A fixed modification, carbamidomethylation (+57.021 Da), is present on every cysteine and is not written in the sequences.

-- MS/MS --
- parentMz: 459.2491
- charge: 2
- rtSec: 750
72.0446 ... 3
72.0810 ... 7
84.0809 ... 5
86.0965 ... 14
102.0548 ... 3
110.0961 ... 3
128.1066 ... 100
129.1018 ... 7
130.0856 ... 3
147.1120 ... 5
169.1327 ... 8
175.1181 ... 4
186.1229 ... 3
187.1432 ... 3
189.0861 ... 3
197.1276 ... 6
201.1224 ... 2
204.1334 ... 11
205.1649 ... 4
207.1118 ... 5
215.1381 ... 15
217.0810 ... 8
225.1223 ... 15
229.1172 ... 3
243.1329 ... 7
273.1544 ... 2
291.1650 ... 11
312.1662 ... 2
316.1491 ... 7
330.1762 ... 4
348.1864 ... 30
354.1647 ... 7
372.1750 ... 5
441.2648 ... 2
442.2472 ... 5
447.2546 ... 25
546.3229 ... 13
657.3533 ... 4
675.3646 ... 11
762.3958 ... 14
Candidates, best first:
1. [+42.0106]-LSEVVGSGK	85%
2. none of these	15%
Modifications: acetylation on the N-terminus; Calculated monoisotopic mass: 916.4866 Da; Mass error: -3.2 ppm; Share of listed intensity explained: 88%; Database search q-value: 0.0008; Order not fixed by the main ion series: none
Labelled peaks: 72.0810 -> imm. V, 84.0809 -> imm. K-NH3, 86.0965 -> imm. L/I, 102.0548 -> imm. E, 128.1066 -> a1, 129.1018 -> y1-H2O, 130.0856 -> y1-NH3, 147.1120 -> y1, 186.1229 -> y2-H2O, 189.0861 -> internal-SE-CO, 201.1224 -> internal-EV-CO, 204.1334 -> y2, 215.1381 -> a2, 217.0810 -> internal-SE, 225.1223 -> b2-H2O, 229.1172 -> internal-EV, 243.1329 -> b2, 273.1544 -> y3-H2O, 291.1650 -> y3, 316.1491 -> internal-SEV, 330.1762 -> y4-H2O, 348.1864 -> y4, 354.1647 -> b3-H2O, 372.1750 -> b3, 447.2546 -> y5, 546.3229 -> y6, 657.3533 -> y7-H2O, 675.3646 -> y7, 762.3958 -> y8

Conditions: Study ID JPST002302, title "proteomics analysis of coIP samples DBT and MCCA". Sample source (organism): Mus musculus. Sample conditions: treatment: anti-DBT antibody pull-down. Digest: trypsin. Note that the data were acquired on Q Exactive with HCD fragmentation.